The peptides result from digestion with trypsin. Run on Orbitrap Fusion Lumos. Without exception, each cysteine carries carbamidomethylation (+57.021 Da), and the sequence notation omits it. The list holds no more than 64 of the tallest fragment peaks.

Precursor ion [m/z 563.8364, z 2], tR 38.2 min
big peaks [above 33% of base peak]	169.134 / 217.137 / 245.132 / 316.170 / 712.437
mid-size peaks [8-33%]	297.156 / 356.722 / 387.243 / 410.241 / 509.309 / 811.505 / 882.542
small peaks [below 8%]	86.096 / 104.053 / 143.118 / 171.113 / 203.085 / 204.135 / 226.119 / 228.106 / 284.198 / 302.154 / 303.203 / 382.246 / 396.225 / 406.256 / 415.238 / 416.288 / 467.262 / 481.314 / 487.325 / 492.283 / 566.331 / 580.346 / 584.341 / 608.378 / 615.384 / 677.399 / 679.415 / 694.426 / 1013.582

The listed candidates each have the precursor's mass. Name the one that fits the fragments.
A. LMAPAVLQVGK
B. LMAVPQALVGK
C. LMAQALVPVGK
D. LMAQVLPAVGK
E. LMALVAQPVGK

Choice B (LMAVPQALVGK).

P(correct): 99%
Peak annotations:
86.096,immonium L/I
104.053,immonium M
143.118,int(AV-CO)
171.113,int(AV)
203.085,int(MA)
204.135,y2
217.137,a2
226.119,int(PQ)
245.132,b2
284.198,int(ALV)
297.156,int(PQA)
302.154,int(MAV)
303.203,y3
316.170,b3
356.722,y7++
387.243,a4
396.225,int(AVPQ)
406.256,y8++
410.241,int(PQAL)
415.238,b4
416.288,y4
487.325,y5
509.309,int(PQALV)
566.331,int(PQALVG)
615.384,y6
712.437,y7
811.505,y8
882.542,y9
1013.582,y10